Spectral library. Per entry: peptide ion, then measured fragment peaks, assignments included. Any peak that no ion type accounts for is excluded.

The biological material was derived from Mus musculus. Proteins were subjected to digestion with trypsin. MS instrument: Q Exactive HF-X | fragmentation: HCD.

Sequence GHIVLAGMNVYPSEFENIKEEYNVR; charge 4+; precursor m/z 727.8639
104.053 | 111 <imm(M)>
120.081 | 114 <imm(F)>
136.076 | 428 <imm(Y)>
175.119 | 52 <y1+>
185.092 | 29 <PS internal>
195.088 | 66 <b2+>
246.091 | 27 <MN internal>
303.113 | 37 <GMN internal>
308.171 | 58 <b3+>
314.136 | 43 <PSE internal>
390.215 | 30 <b8++>
407.240 | 61 <b4+>
447.237 | 83 <b9++>
496.772 | 82 <b10++>
520.323 | 66 <b5+>
551.294 | 47 <y4+>
585.284 | 177 <y14+++>
590.243 | 28 <PSEFE internal>
591.360 | 118 <b6+>
639.641 | 48 <y15+++>
648.383 | 190 <b7+>
680.338 | 58 <y5+>
720.861 | 72 <y11++>
779.424 | 137 <b8+>
785.381 | 62 <y12++>
809.379 | 102 <y6+>
828.898 | 146 <y13++>
865.477 | 36 <a9+>
868.418 | 60 <y14-H2O++>
868.915 | 80 <y14-NH3++>
877.423 | 999 <y14++>
893.467 | 285 <b9+>
937.475 | 133 <y7+>
950.449 | 39 <y15-NH3++>
958.957 | 284 <y15++>
992.534 | 176 <b10+>
1050.561 | 36 <y8+>
1155.589 | 28 <b11+>
1164.602 | 58 <y9+>
1293.645 | 34 <y10+>
Reliability: 99%

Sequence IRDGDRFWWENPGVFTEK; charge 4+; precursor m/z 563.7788
102.055 | 195 <imm(E)>
120.081 | 242 <imm(F)>
129.103 | 338 <y1-H2O+>
130.087 | 101 <y1-NH3+>
147.113 | 195 <y1+>
155.082 | 91 <PG internal>
159.092 | 288 <imm(W)>
221.129 | 186 <FT-CO internal>
249.124 | 106 <FT internal>
258.146 | 69 <y2-H2O+>
276.157 | 99 <y2+>
368.194 | 112 <b3-NH3+>
377.203 | 195 <y3+>
385.220 | 82 <b3+>
389.211 | 577 <y7++>
506.261 | 70 <y4-H2O+>
523.762 | 191 <b8++>
524.271 | 528 <y4+>
557.270 | 66 <b5+>
559.523 | 90 <precursor-NH3++++>
559.772 | 122 <precursor-NH3++++ M+1>
616.800 | 506 <b9++>
623.340 | 220 <y5+>
680.362 | 396 <y6+>
681.324 | 721 <b10++>
729.831 | 191 <b11-NH3++>
738.345 | 999 <b11++>
777.414 | 402 <y7+>
806.866 | 88 <b13-NH3++>
815.384 | 268 <b13++>
Reliability: 99%